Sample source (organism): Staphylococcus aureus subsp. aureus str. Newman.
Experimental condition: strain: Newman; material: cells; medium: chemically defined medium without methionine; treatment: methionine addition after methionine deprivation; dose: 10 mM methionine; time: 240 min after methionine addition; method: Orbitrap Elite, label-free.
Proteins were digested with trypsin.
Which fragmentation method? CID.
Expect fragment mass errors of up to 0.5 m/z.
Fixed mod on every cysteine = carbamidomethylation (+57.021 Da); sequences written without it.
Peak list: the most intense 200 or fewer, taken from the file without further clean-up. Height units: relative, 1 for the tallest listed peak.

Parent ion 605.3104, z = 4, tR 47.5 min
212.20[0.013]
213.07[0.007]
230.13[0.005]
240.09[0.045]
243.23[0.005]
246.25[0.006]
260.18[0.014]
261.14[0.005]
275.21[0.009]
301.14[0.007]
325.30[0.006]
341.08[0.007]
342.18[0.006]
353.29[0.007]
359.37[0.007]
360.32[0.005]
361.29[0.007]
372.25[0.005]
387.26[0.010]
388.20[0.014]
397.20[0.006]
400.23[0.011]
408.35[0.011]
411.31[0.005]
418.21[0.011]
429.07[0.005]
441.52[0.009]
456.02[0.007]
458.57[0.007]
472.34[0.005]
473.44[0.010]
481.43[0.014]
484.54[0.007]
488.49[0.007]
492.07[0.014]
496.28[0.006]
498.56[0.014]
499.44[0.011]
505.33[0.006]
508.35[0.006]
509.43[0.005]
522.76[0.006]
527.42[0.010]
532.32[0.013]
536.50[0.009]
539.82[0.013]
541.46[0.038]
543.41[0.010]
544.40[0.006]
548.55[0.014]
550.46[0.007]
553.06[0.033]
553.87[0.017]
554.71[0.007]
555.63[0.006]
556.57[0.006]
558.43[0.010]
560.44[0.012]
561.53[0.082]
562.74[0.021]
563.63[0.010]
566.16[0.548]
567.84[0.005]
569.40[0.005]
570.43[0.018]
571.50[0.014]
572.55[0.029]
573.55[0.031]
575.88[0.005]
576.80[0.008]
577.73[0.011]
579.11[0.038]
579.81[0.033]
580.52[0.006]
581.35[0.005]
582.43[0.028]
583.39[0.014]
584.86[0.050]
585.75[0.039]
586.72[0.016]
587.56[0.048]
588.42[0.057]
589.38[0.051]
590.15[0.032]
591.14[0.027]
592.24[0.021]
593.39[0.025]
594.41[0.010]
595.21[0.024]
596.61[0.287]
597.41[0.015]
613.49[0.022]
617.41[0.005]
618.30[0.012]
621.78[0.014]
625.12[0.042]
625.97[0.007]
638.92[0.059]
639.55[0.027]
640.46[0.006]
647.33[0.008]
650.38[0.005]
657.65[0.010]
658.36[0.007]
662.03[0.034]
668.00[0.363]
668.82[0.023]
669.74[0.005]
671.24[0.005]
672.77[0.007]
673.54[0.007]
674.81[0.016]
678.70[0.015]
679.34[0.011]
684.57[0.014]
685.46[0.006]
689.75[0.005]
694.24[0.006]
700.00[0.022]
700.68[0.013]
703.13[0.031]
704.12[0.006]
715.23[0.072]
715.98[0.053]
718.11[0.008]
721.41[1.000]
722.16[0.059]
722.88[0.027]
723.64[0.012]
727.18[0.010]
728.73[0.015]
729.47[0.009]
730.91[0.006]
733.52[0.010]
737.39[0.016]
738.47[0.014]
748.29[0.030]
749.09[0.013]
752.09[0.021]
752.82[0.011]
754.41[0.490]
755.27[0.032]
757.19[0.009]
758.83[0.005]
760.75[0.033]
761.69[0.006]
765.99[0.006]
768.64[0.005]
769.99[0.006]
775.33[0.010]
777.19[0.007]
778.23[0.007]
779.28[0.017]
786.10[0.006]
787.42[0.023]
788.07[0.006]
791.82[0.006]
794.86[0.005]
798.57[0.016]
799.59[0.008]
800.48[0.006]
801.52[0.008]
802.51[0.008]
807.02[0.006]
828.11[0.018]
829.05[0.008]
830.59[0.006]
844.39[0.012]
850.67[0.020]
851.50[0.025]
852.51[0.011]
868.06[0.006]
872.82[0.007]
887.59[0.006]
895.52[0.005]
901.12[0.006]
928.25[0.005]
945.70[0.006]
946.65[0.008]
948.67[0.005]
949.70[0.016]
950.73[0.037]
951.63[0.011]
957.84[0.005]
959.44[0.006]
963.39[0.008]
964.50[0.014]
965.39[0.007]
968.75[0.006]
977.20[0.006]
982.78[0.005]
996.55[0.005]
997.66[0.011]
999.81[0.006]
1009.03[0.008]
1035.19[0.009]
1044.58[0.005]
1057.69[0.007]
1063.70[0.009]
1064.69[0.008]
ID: GTVCSLGSHDGVGM(ox)VFGKPIAGKK, very high, 98%
Molecular formula: C104H172N30O32S2 | Calculated monoisotopic mass: 2417.2195 Da | Precursor error: -2.9 ppm | Matched intensity: 36% | Bonds covered: 6 of 23 | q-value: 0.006 | Protein: Type II NADH:quinone oxidoreductase (SAV0941, Q99VE0) | Organism: Staphylococcus aureus | Stretches of unproven order: G1-T2, S5-D10, G11-V12, G13-K18, P19-K24
Annotation: 240.09 b_3-H2O; 613.49 y_6; 625.12 y_12++; 668.00 y_20+++; 703.13 y_14++; 721.41 y_21+++; 754.41 y_22+++